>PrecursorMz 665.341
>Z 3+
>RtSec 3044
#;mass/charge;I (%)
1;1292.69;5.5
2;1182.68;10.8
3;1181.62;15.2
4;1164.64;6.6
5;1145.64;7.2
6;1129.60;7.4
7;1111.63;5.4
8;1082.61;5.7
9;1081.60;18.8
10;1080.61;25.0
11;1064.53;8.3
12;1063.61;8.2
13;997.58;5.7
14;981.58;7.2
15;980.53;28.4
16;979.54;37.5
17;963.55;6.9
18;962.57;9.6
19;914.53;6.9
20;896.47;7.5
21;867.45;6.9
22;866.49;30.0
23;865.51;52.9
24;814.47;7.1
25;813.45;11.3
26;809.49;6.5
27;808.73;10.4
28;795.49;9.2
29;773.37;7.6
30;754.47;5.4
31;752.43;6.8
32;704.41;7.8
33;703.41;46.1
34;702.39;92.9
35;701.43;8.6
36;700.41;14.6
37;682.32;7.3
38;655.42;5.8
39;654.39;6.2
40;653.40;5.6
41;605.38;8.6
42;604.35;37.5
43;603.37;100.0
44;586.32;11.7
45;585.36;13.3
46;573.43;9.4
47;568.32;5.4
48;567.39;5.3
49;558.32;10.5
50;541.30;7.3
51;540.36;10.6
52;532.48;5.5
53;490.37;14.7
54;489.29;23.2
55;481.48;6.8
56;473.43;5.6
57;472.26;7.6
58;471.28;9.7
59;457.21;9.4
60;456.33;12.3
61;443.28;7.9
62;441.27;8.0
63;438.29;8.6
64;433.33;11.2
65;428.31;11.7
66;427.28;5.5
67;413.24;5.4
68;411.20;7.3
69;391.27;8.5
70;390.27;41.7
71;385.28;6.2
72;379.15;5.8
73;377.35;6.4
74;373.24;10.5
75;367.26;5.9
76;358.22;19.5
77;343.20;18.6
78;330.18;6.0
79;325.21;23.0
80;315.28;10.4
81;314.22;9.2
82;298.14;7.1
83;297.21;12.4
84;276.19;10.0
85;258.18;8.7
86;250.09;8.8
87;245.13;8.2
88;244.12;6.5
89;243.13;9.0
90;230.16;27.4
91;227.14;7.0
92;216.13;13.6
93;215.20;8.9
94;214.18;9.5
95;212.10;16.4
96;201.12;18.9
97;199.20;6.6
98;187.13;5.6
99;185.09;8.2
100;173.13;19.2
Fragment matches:
276.19	y2
390.27	y3
489.29	y4
603.37	y5
702.39	y6
865.51	y7
433.33	y7^2
979.54	y8
1080.61	y9
1181.62	y10
230.16	b3
343.20	b4
456.33	b5
585.36	b6
700.41	b7
813.45	b8
914.53	b9
1129.60	b11
1292.69	b12
258.18	y2-H2O
373.24	y3-NH3
471.28	y4-H2O
1164.64	y10-NH3
212.10	b3-H2O
325.21	b4-H2O
438.29	b5-H2O
567.39	b6-H2O
682.32	b7-H2O
795.49	b8-H2O
896.47	b9-H2O
997.58	b10-H2O
1111.63	b11-H2O
315.28	a4
428.31	a5
391.27	y3 iso1
604.35	y5 iso1
701.43	b7 iso1
703.41	y6 iso1
814.47	b8 iso1
866.49	y7 iso1
980.53	y8 iso1
1081.60	y9 iso1
1182.68	y10 iso1
Proposed peptide: AASLLEDLTTNYVNVNEK [confident]
Elemental formula: C86H140N22O32
Explained intensity: 65%
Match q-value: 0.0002
From protein: Phosphate transport regulator (Ccel_2118, B8I430)
Position in protein: 25-42
Organism: Ruminiclostridium cellulolyticum
Neutral mass: 1993.001 Da
Residues whose order the peaks leave open: A1-S3, E17-K18

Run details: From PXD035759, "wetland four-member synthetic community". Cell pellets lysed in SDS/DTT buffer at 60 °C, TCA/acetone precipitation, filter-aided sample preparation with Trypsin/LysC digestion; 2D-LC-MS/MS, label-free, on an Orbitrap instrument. Experimental condition: organism: Ruminiclostridium cellulolyticum + Desulfovibrio vulgaris + Methanospirillum hungatei + Methanosaeta concilii; strain: H10 + Hildenborough + JF-1 + GP6; material: cells (quad-culture cell pellet); medium: modified VM medium with 10 g/L cellulose. Protein digestion was performed with trypsin. Instrument: LTQ Orbitrap Elite (fragmentation by HCD). Low-resolution MS/MS; allow 0.5 m/z on fragment masses.